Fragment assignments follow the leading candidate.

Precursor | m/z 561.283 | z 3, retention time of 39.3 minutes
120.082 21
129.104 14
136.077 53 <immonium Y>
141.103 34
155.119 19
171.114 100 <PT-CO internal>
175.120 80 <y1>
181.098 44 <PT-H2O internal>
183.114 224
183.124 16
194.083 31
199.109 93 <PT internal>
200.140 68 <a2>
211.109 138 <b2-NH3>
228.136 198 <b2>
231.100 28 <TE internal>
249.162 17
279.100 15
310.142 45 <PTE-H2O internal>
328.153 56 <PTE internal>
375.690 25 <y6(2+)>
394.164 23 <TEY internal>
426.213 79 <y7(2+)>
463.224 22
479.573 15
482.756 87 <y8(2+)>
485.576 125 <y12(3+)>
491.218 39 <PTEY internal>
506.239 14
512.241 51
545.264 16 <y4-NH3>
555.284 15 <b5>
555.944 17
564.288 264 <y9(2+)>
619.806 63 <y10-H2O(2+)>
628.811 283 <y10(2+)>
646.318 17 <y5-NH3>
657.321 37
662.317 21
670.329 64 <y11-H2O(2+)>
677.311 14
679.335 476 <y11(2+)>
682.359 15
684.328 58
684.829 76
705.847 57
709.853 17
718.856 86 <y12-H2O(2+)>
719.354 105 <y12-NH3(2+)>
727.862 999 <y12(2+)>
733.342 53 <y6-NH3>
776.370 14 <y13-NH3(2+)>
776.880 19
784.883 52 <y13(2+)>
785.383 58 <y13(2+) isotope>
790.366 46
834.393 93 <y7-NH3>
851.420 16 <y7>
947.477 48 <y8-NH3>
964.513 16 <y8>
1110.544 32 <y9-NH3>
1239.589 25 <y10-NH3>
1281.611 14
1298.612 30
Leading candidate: LNPTEYLTSTAC[Carbamidomethyl]RR (firm)
PTMs: carbamidomethylation on C12
Calculated mass: 1680.8254 Da
Explained intensity: 82%
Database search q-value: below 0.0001
Source protein: SWI/SNF complex subunit SMARCC2 (LOC113499562, A0A7E5W5W6)
Position in protein: 466-479
Taxon: Trichoplusia ni
Observed mass: 1680.827 Da
Order not fixed by the main ion series: S9-R13

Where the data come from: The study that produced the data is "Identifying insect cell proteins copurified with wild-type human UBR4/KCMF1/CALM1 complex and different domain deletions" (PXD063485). Source organism: Trichoplusia ni. Sample conditions: strain: High Five cells; material: purified recombinant human UBR4/KCMF1/CALM1 complex with copurified insect proteins; extract: HisTrap affinity and size-exclusion purification. Enzyme: trypsin. Setup: Orbitrap Exploris 480, HCD.